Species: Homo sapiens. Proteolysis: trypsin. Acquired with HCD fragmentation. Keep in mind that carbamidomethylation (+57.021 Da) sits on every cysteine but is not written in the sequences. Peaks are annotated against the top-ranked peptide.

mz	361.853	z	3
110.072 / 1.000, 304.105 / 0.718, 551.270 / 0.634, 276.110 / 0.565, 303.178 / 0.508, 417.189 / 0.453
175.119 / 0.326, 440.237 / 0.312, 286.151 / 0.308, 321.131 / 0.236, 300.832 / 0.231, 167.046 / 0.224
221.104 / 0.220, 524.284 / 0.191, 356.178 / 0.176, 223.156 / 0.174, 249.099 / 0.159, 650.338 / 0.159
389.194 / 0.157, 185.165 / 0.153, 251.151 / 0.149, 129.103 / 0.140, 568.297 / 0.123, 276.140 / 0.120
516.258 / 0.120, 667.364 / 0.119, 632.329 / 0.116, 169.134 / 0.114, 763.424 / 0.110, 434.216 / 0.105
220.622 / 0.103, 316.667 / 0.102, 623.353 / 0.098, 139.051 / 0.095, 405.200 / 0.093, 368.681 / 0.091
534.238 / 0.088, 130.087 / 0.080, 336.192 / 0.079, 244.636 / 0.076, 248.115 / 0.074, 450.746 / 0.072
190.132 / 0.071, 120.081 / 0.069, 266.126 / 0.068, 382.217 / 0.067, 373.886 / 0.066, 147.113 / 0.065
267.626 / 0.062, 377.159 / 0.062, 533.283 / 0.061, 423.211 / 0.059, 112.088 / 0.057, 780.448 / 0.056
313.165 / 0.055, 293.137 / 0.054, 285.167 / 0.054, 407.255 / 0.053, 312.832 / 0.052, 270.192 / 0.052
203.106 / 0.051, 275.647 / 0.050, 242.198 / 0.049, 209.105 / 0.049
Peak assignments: 175.119 is y1 +R | 303.178 is y2 +Q | 440.237 is y3 +H | 220.622 is y3 2+ | 568.297 is y4 +Q | 667.364 is y5 +V | 780.448 is y6 +L | 285.167 is y2-H2O | 286.151 is y2-NH3 | 423.211 is y3-NH3 | 551.270 is y4-NH3 | 276.140 is y4-NH3 2+ | 650.338 is y5-NH3 | 763.424 is y6-NH3 | 382.217 is y6-NH3 2+ | 356.178 is prec-NH3 3+ | 266.126 is internal QH | 110.072 is imm. H | 112.088 is imm. R-NH3
Peptide matches:
1. [Acetyl]-SSSLVQHQR	90%
Modified residues: acetylation on the N-terminus
Molecular formula: C44H74N16O16
Matched intensity: 42%
Bonds covered: 6 of 8